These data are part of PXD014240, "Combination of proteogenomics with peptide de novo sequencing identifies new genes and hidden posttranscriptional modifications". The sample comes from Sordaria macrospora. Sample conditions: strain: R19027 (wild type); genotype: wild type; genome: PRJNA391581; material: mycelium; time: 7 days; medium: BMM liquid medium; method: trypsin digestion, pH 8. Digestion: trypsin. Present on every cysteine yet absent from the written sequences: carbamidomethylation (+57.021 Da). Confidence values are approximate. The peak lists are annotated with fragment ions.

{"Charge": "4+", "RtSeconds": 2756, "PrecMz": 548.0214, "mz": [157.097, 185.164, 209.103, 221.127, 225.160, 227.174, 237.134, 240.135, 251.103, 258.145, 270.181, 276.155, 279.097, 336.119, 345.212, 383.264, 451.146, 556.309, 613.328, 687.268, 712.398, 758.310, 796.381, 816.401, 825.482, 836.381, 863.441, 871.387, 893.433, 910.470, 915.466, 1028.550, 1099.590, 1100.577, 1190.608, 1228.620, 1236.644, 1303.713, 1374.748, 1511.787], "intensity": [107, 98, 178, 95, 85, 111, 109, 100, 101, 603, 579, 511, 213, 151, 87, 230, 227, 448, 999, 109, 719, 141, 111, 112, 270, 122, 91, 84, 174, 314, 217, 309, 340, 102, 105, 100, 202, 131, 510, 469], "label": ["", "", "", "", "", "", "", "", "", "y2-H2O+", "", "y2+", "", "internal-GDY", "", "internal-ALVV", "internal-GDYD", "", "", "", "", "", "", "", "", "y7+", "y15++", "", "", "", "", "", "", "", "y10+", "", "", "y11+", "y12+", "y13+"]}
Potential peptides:
#1 GAGDYDVHALVVRPSNFDEK (confidence 0.90)
Modifications: none; Theoretical neutral mass: 2188.0549 Da; Precursor error: +0.7 ppm; Precursor neutral mass: 2188.056 Da